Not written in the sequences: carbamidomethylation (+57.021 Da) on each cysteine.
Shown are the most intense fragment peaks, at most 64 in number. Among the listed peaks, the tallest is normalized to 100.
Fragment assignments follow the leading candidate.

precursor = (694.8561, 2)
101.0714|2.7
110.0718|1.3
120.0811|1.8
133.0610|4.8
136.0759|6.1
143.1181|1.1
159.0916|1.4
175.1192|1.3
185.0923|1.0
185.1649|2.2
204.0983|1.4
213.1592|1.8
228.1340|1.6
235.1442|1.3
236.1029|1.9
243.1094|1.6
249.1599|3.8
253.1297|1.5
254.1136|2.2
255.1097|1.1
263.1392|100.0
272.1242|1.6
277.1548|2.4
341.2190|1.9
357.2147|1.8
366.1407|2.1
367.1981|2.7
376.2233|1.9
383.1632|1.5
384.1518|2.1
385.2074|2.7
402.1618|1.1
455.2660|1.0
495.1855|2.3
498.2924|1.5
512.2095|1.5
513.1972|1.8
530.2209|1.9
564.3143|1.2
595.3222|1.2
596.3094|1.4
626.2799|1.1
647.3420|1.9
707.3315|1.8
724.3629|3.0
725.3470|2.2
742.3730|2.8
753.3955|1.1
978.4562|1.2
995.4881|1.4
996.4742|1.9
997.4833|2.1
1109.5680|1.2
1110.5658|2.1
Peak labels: 263.1392 is y2, 376.2233 is y3, 647.3420 is y6, 213.1592 is b2, 341.2190 is b3, 455.2660 is b4, 742.3730 is b7, 595.3222 is b6-H2O, 596.3094 is b6-NH3, 724.3629 is b7-H2O, 725.3470 is b7-NH3, 995.4881 is b10-H2O, 185.1649 is a2, 185.0923 is int. PS, 228.1340 is int. VQ, 243.1094 is int. QN, 254.1136 is int. PSS-H2O, 272.1242 is int. PSS, 385.2074 is int. PSSL, 402.1618 is int. NGTE, 101.0714 is imm(Q), 120.0811 is imm(F)
Peptide: LVQNGTEPSSLPF [99%]
Modified residues: none
Monoisotopic mass: 1387.6983 Da
Intensity explained: 69%
From protein: Multifunctional protein CAD (CAD, P27708)
Taxon: Homo sapiens
Observed mass: 1387.698 Da
Order not fixed by the main ion series: L1-V2, G5-E7, P8-S10, P12-F13

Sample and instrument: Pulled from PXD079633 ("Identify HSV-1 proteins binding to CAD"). The sample analysed here came from Homo sapiens. Anti-Flag or IgG agarose pull-down from HSV-1-infected HEK293T expressing Flag-CAD; on-bead DTT/IAA reduction-alkylation, trypsin digestion, C18 desalting; C18 PepMap nanoLC, Q Exactive positive mode, top-14 DDA; Proteome Discoverer SEQUEST with Minora label-free quantification. Conditions of this sample: strain: HEK293T; material: cell lysate; genotype: overexpression of Flag-tagged CAD; treatment: HSV-1 infection. enzyme=trypsin. Instrument and fragmentation method: Q Exactive, HCD.